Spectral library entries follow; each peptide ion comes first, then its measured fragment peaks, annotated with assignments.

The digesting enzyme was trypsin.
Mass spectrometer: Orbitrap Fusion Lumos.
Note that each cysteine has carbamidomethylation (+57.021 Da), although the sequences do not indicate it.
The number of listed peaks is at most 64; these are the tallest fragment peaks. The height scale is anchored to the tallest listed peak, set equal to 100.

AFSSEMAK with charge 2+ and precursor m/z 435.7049
102.05 2 imm E
104.05 2 imm M
110.07 1
120.08 100 imm F
129.10 8 y1-H2O
130.09 4 y1-NH3
147.08 1 internal SS-CO
147.11 9 y1
157.06 3 internal SS-H2O
172.12 1
175.07 3 internal SS
175.12 1
191.12 72 a2
199.07 1 internal SE-H2O
200.14 3 y2-H2O
207.11 3 internal FS-CO
217.08 3 internal SE
217.14 3
218.15 18 y2
219.11 10 b2
235.11 2 internal FS
261.09 2 internal EM
286.10 15 internal SSE-H2O
304.11 19 internal SSE
330.13 2
348.12 3 internal SEM
349.19 16 y3
357.14 1
359.16 2
375.15 2
391.18 1 y7-H2O^2
407.16 1
417.14 2
419.16 1 internal SEMA
430.19 2
445.14 1
460.23 3 y4-H2O
461.16 2
470.17 2
478.24 5 y4
488.18 3
506.19 3
529.27 3
565.26 14 y5
599.25 1
616.28 1
626.32 8
634.29 3 y6-H2O
652.30 68 y6
658.34 2
662.28 7
722.33 1
733.32 1
733.32 1
781.35 4 y7-H2O
799.36 6 y7
Certainty: 0.99

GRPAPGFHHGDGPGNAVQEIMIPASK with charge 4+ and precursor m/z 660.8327
101.07 5 imm Q
110.07 14 imm H
129.10 11 y1-H2O
147.11 7 y1
171.08 7
175.12 6
183.15 5
187.14 5
189.09 4
197.10 8 b2-NH3
214.13 7 b2
215.14 5
216.13 5 y2-H2O
227.10 5
230.11 5 internal QE-CO
234.14 13 y2
242.11 14
256.13 6 internal PAS
258.11 8 internal QE
260.12 12
261.15 8
305.18 5 y3
331.16 13
354.17 6
371.19 6 internal QEI
382.22 5 b4
384.22 6 y4-H2O
402.23 71 y4
502.23 4 internal QEIM
515.32 9 y5
590.32 21
642.34 5 y12-NH3^2
646.36 10 y6
689.39 14
728.85 7
741.40 5
790.44 19
792.42 6 a8
815.38 8
820.42 16 b8
854.49 6
877.47 63
888.49 6 y8
941.45 6 b19^2
957.47 11 b9
990.56 24
999.52 4 y9-NH3
1006.50 9
1061.60 9
1064.62 9
1104.55 27
1129.53 13 b11
1129.54 4
1132.63 5
1186.54 33 b12
1340.62 29 b14
1409.64 7
1426.66 5 a15
1437.64 8 b15-NH3
1454.66 100 b15
1497.70 13 a16
1507.70 7 b16-H2O
1525.70 73 b16
1624.77 15 b17
Certainty: 0.99

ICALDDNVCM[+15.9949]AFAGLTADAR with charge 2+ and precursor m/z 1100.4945
131.12 14
133.04 5 imm C(cam)
136.07 9
157.13 4 internal AL-CO
158.09 4 y1-NH3
175.12 24 y1
178.19 10
183.11 19
185.13 3 internal AL
201.12 4
204.08 6 internal CA-CO
209.13 4
232.07 15 internal CA
246.13 6 a2
246.16 100 y2
254.15 34
257.09 9
274.12 35 b2
300.14 4
329.14 3 internal DNV
345.11 6 internal DDN
345.16 62 b3
361.18 14 y3
379.11 4 internal CM[+15.9949]A
392.18 4
401.29 3
432.22 10 y4
444.17 5 internal DDNV
458.18 4 internal LDDN
460.19 15 internal CALD
516.24 3 y5-NH3
533.27 29 y5
557.27 3
575.21 11
607.29 3
628.34 12 y6-H2O
646.35 7 y6
660.30 4
672.23 3
703.37 50 y7
774.41 46 y8
788.32 4
791.40 4
921.48 35 y9
992.51 33 y10
1056.58 8
1075.55 25 y11-CH4SO
1118.57 4
1139.55 8 y11
1144.58 3
1224.56 6
1235.58 81 y12-CH4SO
1299.58 23 y12
1301.55 4
1311.60 11
1334.66 13
1335.64 7
1399.64 4
1424.67 9
1448.68 19 y14-CH4SO
1513.70 4
1563.70 5
1678.75 19 y16-CH4SO
1680.72 4
Certainty: 0.99

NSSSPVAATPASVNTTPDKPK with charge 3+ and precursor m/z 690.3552
129.07 2
129.10 6 y1-H2O
147.11 3 y1
157.06 8
169.10 3 internal PA
169.13 15 internal PV-CO
174.09 14 a2
185.06 4 b2-NH3
185.09 2 internal SP
197.13 10 internal PV
201.12 3
202.08 31 b2
238.12 3 internal PAS-H2O
244.13 4 internal DK
244.17 10 y2
253.09 6
254.08 3
256.13 4 internal PAS
268.17 12 internal PVA
271.10 9 b3-H2O
284.16 3 y5-NH3^2
313.11 2
322.11 2
337.19 3
339.20 11 internal PVAA
340.12 4
341.11 3
341.18 14 internal PDK
346.12 3
355.20 3 internal SPVA
358.13 8 b4-H2O
372.26 7 y3
375.21 7
412.26 3
422.24 7
440.25 10 internal PVAAT
442.23 3 y8-NH3^2
584.34 30 y5
669.85 3 y13-NH3^2
685.39 6 y6
740.40 3 y15-H2O^2
749.90 5
786.43 8 y7
816.38 3
883.44 5
891.47 2
900.48 17 y8
950.47 6
963.44 3
999.56 4 y9
1011.52 3
1086.58 10 y10
1157.62 7 y11
1179.54 11
1237.65 3 y12-NH3
1254.67 100 y12
1266.57 18
1355.71 6 y13
1355.73 6
1356.72 6 y13 M+1
1426.75 4 y14
1427.78 3
1497.79 8 y15
1693.91 13 y17
Certainty: 0.99

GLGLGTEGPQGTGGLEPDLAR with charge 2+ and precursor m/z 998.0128
133.04 5
143.12 15 a2
155.08 5 internal GP
171.11 14 b2
175.12 35 y1
211.18 5
226.12 14 internal PQ
228.13 35 b3
246.13 7
246.16 7 y2
270.11 7
274.12 10
280.10 10
283.14 11 internal GPQ
285.16 6
286.15 7
311.17 8
313.22 11
315.11 15
326.17 13 internal PDL
327.13 6
359.24 56 y3
421.19 12
425.24 6
434.17 64
440.21 8
458.23 6
497.24 8
554.29 8 y5-NH3
561.28 7
571.32 100 y5
592.31 6
610.32 7 b7-H2O
611.31 16
659.29 6
667.34 13 b8-H2O
682.35 8 y6-H2O
700.36 22 y6
708.34 5
813.44 6 y7
870.46 20 y8
927.49 67 y9
934.43 7
980.47 9
981.46 24
1028.53 27 y10
1067.54 11 y11-H2O
1085.55 83 y11
1196.58 9 y12-NH3
1209.71 6
1236.69 12
1307.78 41
1309.80 12
1310.67 80 y13
1335.78 5
1336.79 20
1351.65 5
1367.69 98 y14
1478.72 10 y15-H2O
1496.72 19 y15
1533.87 15
1561.88 15
1654.79 9 y17
1655.83 12
Certainty: 0.99